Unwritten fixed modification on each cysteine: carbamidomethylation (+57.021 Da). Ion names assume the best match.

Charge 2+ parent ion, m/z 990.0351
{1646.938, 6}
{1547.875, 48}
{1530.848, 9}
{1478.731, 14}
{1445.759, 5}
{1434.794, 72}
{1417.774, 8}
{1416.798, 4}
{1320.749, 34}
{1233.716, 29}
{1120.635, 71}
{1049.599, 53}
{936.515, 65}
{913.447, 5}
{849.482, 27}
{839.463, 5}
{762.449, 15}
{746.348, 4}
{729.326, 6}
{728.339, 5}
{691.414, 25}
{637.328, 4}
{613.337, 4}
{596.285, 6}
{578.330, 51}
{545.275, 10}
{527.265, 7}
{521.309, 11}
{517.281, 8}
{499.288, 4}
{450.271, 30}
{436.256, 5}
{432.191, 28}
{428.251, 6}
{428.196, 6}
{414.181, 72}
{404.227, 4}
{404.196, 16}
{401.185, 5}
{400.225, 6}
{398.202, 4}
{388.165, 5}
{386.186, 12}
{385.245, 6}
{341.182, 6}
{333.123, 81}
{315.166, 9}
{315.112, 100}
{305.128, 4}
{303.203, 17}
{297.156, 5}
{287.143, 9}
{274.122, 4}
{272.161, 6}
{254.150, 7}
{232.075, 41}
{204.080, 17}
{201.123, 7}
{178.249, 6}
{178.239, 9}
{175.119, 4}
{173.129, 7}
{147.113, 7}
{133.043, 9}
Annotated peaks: y1 (147.113), y3 (303.203), y4 (450.271), y5 (521.309), y6 (578.330), y7 (691.414), y8 (762.449), y9 (849.482), y10 (936.515), y11 (1049.599), y12 (1120.635), y13 (1233.716), y14 (1320.749), y15 (1434.794), y16 (1547.875), y17 (1646.938), b2 (232.075), b3 (333.123), b4 (432.191), b5 (545.275), b7 (746.348), y15-NH3 (1417.774), y16-NH3 (1530.848), b3-H2O (315.112), b4-H2O (414.181), b5-H2O (527.265), b7-H2O (728.339), b7-NH3 (729.326), b9-NH3 (913.447), a1 (133.043), a2 (204.080), a3 (305.128), a4 (404.196), a5 (517.281), internal TV-CO (173.129), internal TV (201.123), internal ATV-H2O (254.150), internal ATV (272.161), internal INS-H2O (297.156), internal INS (315.166), internal ATVI (385.245), internal TVIN (428.251)
Assignment: CATVINSLALSSALGAFGVK [99%]
Modified residues: only the fixed ones; Precursor error: -0.1 ppm; Bond coverage: 17 of 19; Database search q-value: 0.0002; Protein match: Uridylate kinase (pyrH, A0A2A6EDY8); Species: Prevotella intermedia; Neutral mass: 1978.056 Da; Stretches of unproven order: C1-A2, G18-V19

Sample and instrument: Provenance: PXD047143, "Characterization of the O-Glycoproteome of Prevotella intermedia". The specimen is from Prevotella intermedia ATCC 25611 = DSM 20706. The sample: strain: ATCC 25611. Protease used: trypsin. Data were collected with HCD fragmentation on Orbitrap Fusion Lumos.